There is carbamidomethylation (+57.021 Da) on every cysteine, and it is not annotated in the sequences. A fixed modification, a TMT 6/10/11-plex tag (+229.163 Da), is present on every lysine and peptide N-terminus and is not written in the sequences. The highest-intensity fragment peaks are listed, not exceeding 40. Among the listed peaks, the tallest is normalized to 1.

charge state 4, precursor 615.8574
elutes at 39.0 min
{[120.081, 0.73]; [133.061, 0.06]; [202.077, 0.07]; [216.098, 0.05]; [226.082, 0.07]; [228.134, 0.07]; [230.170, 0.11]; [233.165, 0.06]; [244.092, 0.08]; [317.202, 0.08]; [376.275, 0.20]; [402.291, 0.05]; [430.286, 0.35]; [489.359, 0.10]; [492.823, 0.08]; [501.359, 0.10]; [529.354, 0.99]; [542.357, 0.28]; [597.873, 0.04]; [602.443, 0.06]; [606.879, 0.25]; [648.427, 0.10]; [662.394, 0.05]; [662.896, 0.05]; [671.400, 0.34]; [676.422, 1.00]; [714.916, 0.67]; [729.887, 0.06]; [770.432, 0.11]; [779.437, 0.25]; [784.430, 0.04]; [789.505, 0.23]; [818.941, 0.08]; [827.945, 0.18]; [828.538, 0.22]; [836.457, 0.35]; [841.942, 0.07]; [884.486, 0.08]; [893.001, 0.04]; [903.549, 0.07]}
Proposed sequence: SLVFLNESEEVRPELIK [confident]
Modified residues: only the fixed ones; Formula: C106[13C]8H188N24[15N]2O33; Precursor error: -1.5 ppm; Bond coverage: 15 of 16; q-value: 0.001
Explained peaks:
{[120.081, 0.73] Imm-F; [133.061, 0.06] ?; [202.077, 0.07] ?; [216.098, 0.05] internal NE-28; [226.082, 0.07] internal NE-18; [228.134, 0.07] internal LN; [230.170, 0.11] cleaved tag; [233.165, 0.06] ?; [244.092, 0.08] internal NE; [317.202, 0.08] b1; [376.275, 0.20] y1; [402.291, 0.05] a2; [430.286, 0.35] b2; [489.359, 0.10] y2; [492.823, 0.08] y6(2+); [501.359, 0.10] a3; [529.354, 0.99] b3; [542.357, 0.28] y7(2+); [597.873, 0.04] y8-18(2+); [602.443, 0.06] y3; [606.879, 0.25] y8(2+); [648.427, 0.10] a4; [662.394, 0.05] y9-18(2+); [662.896, 0.05] y9-18(2+) 13C; [671.400, 0.34] y9(2+); [676.422, 1.00] b4; [714.916, 0.67] y10(2+); [729.887, 0.06] ?; [770.432, 0.11] y11-18(2+); [779.437, 0.25] y11(2+); [784.430, 0.04] ?; [789.505, 0.23] b5; [818.941, 0.08] ?; [827.945, 0.18] y12-17(2+); [828.538, 0.22] y5; [836.457, 0.35] y12(2+); [841.942, 0.07] ?; [884.486, 0.08] y13-17(2+); [893.001, 0.04] y13(2+); [903.549, 0.07] b6}

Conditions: Sample species: Chryseobacterium sp. P567. Sample details: strain: WX1; material: cells; time: 24 h; medium: doxycycline degradation medium. Protease: trypsin. The measurements used Orbitrap Exploris 480 as the mass spectrometer and HCD for fragmentation.